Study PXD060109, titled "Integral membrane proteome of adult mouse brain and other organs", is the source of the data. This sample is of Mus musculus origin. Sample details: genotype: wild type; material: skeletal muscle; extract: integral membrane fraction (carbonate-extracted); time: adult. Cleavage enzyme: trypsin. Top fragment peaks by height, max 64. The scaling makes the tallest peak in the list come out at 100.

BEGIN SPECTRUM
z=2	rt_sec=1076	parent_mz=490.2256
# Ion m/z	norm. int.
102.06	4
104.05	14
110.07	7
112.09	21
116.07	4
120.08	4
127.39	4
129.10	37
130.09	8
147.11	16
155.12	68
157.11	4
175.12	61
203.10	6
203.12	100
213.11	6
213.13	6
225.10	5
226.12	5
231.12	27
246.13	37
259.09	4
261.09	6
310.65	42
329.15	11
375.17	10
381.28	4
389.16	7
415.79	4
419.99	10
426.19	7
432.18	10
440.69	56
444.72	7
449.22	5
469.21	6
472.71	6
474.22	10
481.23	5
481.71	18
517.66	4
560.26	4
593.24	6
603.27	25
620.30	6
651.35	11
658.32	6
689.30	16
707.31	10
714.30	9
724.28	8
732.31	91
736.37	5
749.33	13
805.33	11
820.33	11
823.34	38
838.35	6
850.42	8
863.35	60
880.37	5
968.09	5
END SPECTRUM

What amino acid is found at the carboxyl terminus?
R (arginine).

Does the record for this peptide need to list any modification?
Modified: yes (carbamidomethylation on C5).

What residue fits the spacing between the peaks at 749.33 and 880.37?
A gap of 131.04 fits methionine (M), residue mass 131.04.

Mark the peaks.
mz,ion
175.12,y1 +R
620.30,y4 +EC[Carbamidomethyl]R
310.65,y4^2+
749.33,y5 +E
375.17,y5^2+
880.37,y6 +M
440.69,y6^2+
231.12,b2 +VM
805.33,b6
474.22,y3-NH3
603.27,y4-NH3
732.31,y5-NH3
863.35,y6-NH3
432.18,y6-NH3^2+
213.11,b2-H2O
203.12,a2
481.23,parent-H2O^2+
481.71,parent-NH3^2+
259.09,internal EE
102.06,Imm-E
104.05,Imm-M
112.09,Imm-R-NH3

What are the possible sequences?
VMEEC[Carbamidomethyl]RR
Estimated confidence: very likely
Could also be: none in contention

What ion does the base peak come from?
m/z 203.12: a2, the first 2 residues (VM), charge 1+, minus CO.